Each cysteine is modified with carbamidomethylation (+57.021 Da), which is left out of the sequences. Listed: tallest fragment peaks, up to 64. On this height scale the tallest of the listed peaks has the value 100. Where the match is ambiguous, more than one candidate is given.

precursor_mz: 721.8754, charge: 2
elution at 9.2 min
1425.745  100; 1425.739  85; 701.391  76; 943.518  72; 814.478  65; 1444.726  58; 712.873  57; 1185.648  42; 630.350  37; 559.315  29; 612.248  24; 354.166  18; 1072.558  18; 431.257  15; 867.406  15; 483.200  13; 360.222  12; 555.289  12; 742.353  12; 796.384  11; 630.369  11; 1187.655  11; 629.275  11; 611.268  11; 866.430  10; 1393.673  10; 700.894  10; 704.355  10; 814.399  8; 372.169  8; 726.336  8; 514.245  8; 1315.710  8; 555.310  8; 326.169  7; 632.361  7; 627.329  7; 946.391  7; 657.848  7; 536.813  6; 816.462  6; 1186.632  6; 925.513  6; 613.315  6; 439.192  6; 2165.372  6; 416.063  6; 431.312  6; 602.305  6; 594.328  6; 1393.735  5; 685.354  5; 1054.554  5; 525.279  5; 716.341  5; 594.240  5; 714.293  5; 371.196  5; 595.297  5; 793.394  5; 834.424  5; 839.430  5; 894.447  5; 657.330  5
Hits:
- QELEELAAQANVK: high, 99%
Elemental formula: C61H103N17O23; Monoisotopic mass: 1441.7413 Da; Matched intensity: 53%; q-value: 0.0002; Protein: Adenylate kinase 9 (Ak9, G3UYQ4); Location: 1038-1050; Taxon: Mus musculus; Order taken from the database: N11-K13
Peak annotations:
  360.222 y3
  431.257 y4
  559.315 y5
  630.350 y6
  701.391 y7
  814.478 y8
  943.518 y9
  1072.558 y10
  1185.648 y11
  657.848 y12^2
  371.196 b3
  629.275 b5
  742.353 b6
  925.513 y9-H2O
  1054.554 y10-H2O
  354.166 b3-NH3
  483.200 b4-NH3
  611.268 b5-H2O
  612.248 b5-NH3
  796.384 b7-NH3
  866.430 b8-H2O
  867.406 b8-NH3
  712.873 parent-H2O^2

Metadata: Derived from Mus musculus. Sample details: material: sperm; genotype: wild type; extract: urea lysate, trypsin digest. The proteins were cleaved with trypsin. Measured on timsTOF Pro.